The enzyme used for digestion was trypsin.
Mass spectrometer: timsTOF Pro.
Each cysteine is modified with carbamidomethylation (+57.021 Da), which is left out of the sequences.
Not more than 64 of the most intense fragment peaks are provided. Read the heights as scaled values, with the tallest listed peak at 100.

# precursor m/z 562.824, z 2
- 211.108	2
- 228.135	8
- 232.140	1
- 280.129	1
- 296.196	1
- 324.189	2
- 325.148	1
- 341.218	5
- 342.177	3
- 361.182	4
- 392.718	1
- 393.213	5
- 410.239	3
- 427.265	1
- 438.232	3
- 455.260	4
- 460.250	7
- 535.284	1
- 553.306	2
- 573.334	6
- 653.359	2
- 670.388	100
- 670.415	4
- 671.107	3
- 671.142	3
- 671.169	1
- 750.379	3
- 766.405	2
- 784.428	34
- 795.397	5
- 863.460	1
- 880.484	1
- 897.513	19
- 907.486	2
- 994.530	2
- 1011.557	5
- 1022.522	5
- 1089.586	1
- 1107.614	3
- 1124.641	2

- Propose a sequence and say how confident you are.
  LNLNPLVEGR (confident, 99%)

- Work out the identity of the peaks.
  * 232.14 = y2
* 361.18 = y3
* 460.25 = y4
* 573.33 = y5
* 670.39 = y6
* 784.43 = y7
* 392.72 = y7^2
* 897.51 = y8
* 1011.56 = y9
* 228.14 = b2
* 341.22 = b3
* 455.26 = b4
* 653.36 = y6-NH3
* 880.48 = y8-NH3
* 994.53 = y9-NH3
* 211.11 = b2-NH3
* 324.19 = b3-NH3
* 438.23 = b4-NH3
* 535.28 = b5-NH3
* 427.27 = a4
* 1124.64 = precursor
* 342.18 = NLN internal

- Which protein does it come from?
  Ribosome-recycling factor (frr, B2UKL9), residues 90 to 99.

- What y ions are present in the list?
  y2, y3, y4, y5, y6, y7, y8 and y9.

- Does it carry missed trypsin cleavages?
  None present.

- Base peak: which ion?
  At m/z 670.388 the ion is y6, which denotes the last 6 residues (PLVEGR), charge 1+.